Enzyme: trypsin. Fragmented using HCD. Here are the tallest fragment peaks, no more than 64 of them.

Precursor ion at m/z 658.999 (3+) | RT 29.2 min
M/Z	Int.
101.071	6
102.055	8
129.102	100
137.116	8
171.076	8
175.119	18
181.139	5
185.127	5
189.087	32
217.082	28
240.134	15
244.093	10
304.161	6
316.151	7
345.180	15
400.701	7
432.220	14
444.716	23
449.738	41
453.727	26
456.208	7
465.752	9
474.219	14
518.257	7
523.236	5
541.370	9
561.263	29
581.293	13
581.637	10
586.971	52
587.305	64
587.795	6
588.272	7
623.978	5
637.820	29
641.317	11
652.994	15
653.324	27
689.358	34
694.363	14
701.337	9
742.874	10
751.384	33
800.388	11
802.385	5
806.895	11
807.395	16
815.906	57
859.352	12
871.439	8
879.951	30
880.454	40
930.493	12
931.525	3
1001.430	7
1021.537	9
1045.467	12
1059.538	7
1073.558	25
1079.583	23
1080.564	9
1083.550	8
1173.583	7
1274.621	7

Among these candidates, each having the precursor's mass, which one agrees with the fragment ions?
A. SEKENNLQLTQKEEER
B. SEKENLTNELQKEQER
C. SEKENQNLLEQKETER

Option B. The b and y ion matches total 10 for A, 22 for B and 10 for C.

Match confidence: 0.99
Annotation: 587.31 -> y14(3+) M+1, 815.91 -> y13(2+), 586.97 -> y14(3+), 880.45 -> y14(2+) M+1, 689.36 -> y5, 751.38 -> y12(2+), 189.09 -> a2, 879.95 -> y14(2+), 561.26 -> y4, 637.82 -> y10(2+), 217.08 -> b2, 653.32 -> precursor-17(3+), 175.12 -> y1, 807.40 -> y13-17(2+), 345.18 -> b3, 652.99 -> precursor-18(3+), 432.22 -> y3, 474.22 -> b4, 694.36 -> y11(2+), 930.49 -> y7, 1045.47 -> b9, 806.90 -> y13-18(2+), 800.39 -> y6-17, 244.09 -> internal EN, 742.87 -> y12-17(2+), 701.34 -> b6, 465.75 -> y7(2+), 871.44 -> y14-17(2+), 102.06 -> imm E, 400.70 -> y6-17(2+), 456.21 -> b4-18, 1173.58 -> y9, 1059.54 -> y8, 1274.62 -> y10, 304.16 -> y2, 101.07 -> imm Q, 802.39 -> b7, 523.24 -> b9(2+)